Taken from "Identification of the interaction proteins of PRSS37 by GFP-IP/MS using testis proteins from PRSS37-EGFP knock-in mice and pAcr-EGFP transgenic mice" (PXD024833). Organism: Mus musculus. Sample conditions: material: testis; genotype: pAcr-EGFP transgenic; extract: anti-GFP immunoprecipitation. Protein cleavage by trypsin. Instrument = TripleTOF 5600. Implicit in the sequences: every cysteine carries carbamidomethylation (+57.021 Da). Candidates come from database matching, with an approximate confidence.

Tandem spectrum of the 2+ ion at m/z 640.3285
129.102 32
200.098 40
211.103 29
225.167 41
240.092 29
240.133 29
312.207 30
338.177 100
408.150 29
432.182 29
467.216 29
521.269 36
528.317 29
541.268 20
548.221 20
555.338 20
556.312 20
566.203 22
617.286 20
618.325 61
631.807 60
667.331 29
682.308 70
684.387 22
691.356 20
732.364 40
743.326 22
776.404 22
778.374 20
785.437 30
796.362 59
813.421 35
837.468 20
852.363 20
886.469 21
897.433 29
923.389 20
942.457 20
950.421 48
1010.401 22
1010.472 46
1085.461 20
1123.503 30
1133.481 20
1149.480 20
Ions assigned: 338.18 = y2 +YR, 467.22 = y3 +E, 852.36 = y6 +QQE, 1010.47 = y8 +SA, 556.31 = b5, 684.39 = b6 +Q, 813.42 = b7 +E, 942.46 = b8 +E, 631.81 = precursor-NH3++
Possible peptides:
#1 RLSAQQEEYR	95%
Modifications: none; Elemental formula: C53H86N18O19; Theoretical neutral mass: 1278.6317 Da; Precursor error: +8.4 ppm; Species: Mus musculus; Measured neutral mass: 1278.642 Da